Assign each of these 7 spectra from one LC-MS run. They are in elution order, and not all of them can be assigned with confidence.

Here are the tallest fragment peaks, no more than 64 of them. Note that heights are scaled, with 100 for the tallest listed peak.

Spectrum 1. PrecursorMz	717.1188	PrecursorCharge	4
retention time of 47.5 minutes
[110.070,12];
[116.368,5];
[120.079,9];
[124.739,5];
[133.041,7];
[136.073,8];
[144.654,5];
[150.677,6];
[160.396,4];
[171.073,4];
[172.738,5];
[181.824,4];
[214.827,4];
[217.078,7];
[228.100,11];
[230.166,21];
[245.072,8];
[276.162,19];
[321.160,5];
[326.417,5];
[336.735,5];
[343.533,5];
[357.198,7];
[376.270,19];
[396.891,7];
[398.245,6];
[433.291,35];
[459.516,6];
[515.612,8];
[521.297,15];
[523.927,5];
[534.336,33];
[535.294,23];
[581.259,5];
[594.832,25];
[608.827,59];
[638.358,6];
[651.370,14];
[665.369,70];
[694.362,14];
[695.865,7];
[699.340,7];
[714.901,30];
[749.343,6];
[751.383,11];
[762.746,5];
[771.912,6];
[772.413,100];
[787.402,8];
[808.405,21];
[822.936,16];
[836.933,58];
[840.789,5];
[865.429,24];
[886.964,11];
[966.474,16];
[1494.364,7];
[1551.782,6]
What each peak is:
376.270 → y1
433.291 → y2
534.336 → y3
694.362 → y4
751.383 → y5
808.405 → y6
865.429 → y7
966.474 → y8
535.294 → b5(2+)
357.198 → b5(3+)
608.827 → b6(2+)
665.369 → b7(2+)
714.901 → b8(2+)
772.413 → b9(2+)
836.933 → b10(2+)
217.078 → int(DE-28)
245.072 → int(DE)
110.070 → imm H
120.079 → imm F
133.041 → imm C(cam)
230.166 → cleaved tag
Call: [TMT6plex]-K[TMT6plex]H[Carbamidomethyl]GC[Carbamidomethyl]AFLVDEVQTGGGC[Carbamidomethyl]TGK[TMT6plex]
How sure: 70%

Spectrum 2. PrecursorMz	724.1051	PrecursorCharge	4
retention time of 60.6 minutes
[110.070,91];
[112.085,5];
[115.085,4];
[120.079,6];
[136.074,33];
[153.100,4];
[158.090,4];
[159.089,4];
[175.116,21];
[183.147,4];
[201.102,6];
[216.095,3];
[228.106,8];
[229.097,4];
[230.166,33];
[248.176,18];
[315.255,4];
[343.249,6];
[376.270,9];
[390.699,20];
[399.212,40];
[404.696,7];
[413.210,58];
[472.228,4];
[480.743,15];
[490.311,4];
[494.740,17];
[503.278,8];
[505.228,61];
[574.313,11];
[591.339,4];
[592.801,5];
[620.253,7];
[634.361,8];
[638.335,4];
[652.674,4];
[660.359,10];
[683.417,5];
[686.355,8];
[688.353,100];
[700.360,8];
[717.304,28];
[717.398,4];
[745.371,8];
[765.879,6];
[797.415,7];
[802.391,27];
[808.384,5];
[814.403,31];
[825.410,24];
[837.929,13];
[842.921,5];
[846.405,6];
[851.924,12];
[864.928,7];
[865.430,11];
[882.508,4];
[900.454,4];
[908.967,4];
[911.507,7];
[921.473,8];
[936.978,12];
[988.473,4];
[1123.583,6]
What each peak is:
175.116 → y1
505.228 → y5
620.253 → y6
717.304 → y7
846.405 → y13(2+)
343.249 → b1
503.278 → b2
574.313 → b3
688.353 → b4
825.410 → b5
413.210 → b5(2+)
988.473 → b6
494.740 → b6(2+)
158.090 → y1-17
814.403 → y13-64(2+)
808.384 → b5-17
404.696 → b5-17(2+)
592.801 → b8-18(2+)
315.255 → a1
660.359 → a4
797.415 → a5
201.102 → int(PM-28)
216.095 → int(AGS)
229.097 → int(PM)
683.417 → int(LK[TMT6plex]PN[Deamidated])
110.070 → imm H
112.085 → imm R-17
136.074 → imm Y
230.166 → cleaved tag
Call: [TMT6plex]-IC[Carbamidomethyl]ANHYITPMM[Oxidation]ELK[TMT6plex]PN[Deamidated]AGSDR
How sure: 55%
Other contenders: [TMT6plex]-IC[Carbamidomethyl]ANHYITPM[Oxidation]MELK[TMT6plex]PN[Deamidated]AGSDR (45%)

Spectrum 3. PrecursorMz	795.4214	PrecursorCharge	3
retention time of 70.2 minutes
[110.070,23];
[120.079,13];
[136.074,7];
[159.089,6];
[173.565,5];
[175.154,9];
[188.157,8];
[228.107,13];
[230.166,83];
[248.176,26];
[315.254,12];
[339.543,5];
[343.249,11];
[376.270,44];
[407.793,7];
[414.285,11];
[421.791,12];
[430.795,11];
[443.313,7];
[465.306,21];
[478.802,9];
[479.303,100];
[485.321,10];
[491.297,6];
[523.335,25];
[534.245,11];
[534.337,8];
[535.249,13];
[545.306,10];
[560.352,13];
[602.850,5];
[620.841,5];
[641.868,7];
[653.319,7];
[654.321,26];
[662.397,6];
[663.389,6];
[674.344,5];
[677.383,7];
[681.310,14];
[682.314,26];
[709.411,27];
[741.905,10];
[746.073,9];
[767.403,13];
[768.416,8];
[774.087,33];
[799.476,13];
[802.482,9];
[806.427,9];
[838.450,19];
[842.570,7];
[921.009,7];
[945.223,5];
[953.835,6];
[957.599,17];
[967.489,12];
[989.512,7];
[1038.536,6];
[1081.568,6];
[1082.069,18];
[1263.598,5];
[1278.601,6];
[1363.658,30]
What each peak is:
376.270 → y1
523.335 → y2
709.411 → y3
838.450 → y4
967.489 → y5
1038.536 → y6
343.249 → b1
414.285 → b2
485.321 → b3
842.570 → b4
421.791 → b4(2+)
957.599 → b5
479.303 → b5(2+)
1263.598 → y8-17
1363.658 → y9-64
315.254 → a1
774.087 → prec-64(3+)
120.079 → imm F
159.089 → imm W
230.166 → cleaved tag
Call: [TMT6plex]-LAAK[TMT6plex]N[Deamidated]M[Oxidation]QNAEEWFK[TMT6plex]
How sure: 90%

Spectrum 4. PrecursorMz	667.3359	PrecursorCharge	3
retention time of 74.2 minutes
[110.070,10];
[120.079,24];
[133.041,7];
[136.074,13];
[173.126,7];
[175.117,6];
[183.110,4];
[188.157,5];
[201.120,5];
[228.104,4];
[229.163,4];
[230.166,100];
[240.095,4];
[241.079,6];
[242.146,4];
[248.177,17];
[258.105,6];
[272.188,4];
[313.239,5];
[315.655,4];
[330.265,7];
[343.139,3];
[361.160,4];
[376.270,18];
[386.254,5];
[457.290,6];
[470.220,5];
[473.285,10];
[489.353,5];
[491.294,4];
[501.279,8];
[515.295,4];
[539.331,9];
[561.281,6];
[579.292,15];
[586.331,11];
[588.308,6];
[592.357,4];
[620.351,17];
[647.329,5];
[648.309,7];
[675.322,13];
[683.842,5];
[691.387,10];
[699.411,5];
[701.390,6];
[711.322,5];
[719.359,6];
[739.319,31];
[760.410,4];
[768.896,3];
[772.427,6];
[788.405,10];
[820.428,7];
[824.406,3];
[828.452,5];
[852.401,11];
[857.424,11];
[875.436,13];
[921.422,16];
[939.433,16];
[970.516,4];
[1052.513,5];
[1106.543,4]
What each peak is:
376.270 → y1
473.285 → y2
620.351 → y3
691.387 → y4
820.428 → y5
579.292 → b3
739.319 → b4
852.401 → b5
939.433 → b6
1052.513 → b7
515.295 → b3-64
561.281 → b3-18
675.322 → b4-64
788.405 → b5-64
875.436 → b6-64
921.422 → b6-18
711.322 → a4
824.406 → a5
120.079 → imm F
133.041 → imm C(cam)
230.166 → cleaved tag
Call: [TMT6plex]-M[Oxidation]TTC[Carbamidomethyl]ISLQEAFD[Dehydrated]K[TMT6plex]
How sure: 90%

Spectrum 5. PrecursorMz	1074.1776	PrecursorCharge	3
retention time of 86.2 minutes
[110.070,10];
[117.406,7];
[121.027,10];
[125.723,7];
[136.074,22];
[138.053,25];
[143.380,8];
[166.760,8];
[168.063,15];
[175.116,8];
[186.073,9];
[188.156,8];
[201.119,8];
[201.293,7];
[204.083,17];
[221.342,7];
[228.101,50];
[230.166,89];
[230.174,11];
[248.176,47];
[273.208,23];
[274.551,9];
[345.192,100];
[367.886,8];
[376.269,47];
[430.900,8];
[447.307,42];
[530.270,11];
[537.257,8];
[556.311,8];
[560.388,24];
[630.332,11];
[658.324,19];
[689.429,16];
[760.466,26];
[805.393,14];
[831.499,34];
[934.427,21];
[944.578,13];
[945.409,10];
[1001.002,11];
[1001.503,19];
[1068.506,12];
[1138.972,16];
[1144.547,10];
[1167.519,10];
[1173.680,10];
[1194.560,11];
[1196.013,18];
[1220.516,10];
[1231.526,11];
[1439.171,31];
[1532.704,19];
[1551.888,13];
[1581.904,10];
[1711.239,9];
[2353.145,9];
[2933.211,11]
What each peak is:
376.269 → y1
447.307 → y2
560.388 → y3
689.429 → y4
760.466 → y5
831.499 → y6
944.578 → y7
1001.002 → y15(2+)
345.192 → b1
530.270 → b3
658.324 → b4
805.393 → b5
934.427 → b6
1220.516 → b9
1138.972 → b17(2+)
630.332 → a4
1068.506 → prec-17(3+)
136.074 → imm Y
230.166 → cleaved tag
1001.503 → y15(2+) iso1
Call: [TMT6plex]-N[Deamidated]ANQFEGNDRYEGYC[Carbamidomethyl]VELAAEIAK[TMT6plex]
How sure: 98%

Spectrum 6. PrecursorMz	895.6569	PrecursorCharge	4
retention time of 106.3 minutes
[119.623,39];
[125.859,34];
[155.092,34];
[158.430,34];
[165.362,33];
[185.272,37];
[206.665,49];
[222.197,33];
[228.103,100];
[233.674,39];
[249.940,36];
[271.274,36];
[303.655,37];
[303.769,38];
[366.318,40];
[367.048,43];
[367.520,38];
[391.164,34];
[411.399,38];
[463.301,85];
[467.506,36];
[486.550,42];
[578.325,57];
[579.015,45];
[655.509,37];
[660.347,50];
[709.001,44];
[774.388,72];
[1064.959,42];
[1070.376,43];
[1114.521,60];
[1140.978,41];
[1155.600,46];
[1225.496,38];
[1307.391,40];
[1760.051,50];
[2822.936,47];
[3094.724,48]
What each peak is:
463.301 → y2
578.325 → y3
660.347 → b4
774.388 → b5
1114.521 → b8
Call: [TMT6plex]-GMLENPNEPVSDLSYFDC[Carbamidomethyl]IESVM[Oxidation]EN[Deamidated]SK[TMT6plex]
How sure: 35%

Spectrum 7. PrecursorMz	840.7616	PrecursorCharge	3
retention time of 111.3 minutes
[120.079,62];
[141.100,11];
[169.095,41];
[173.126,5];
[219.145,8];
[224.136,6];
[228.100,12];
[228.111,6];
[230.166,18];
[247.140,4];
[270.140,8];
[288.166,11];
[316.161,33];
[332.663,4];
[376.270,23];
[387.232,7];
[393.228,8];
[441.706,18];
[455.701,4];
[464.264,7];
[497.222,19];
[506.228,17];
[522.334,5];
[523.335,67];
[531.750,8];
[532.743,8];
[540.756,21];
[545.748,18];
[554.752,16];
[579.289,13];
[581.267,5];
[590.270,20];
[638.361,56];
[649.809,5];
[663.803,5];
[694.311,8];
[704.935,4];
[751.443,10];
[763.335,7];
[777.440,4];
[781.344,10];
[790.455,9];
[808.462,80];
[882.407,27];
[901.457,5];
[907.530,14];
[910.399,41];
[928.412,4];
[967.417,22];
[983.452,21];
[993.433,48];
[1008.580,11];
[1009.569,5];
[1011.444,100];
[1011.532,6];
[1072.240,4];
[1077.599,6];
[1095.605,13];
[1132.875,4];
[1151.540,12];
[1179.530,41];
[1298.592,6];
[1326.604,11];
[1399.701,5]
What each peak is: none
Call: unassigned

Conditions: Material from Mus musculus was analysed. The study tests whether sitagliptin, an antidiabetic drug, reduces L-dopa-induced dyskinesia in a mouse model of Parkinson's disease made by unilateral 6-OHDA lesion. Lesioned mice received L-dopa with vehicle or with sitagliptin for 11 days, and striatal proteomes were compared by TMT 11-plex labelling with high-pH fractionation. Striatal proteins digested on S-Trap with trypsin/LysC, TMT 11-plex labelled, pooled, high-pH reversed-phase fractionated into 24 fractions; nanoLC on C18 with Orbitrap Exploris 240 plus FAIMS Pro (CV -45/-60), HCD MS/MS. Sample conditions: run type: fraction series; material: striatum; mixed conditions: vehicle + L-dopa and sitagliptin + L-dopa; fraction: fraction 07. The protease used was trypsin. Acquisition details: instrument Orbitrap Exploris 240, fragmentation HCD.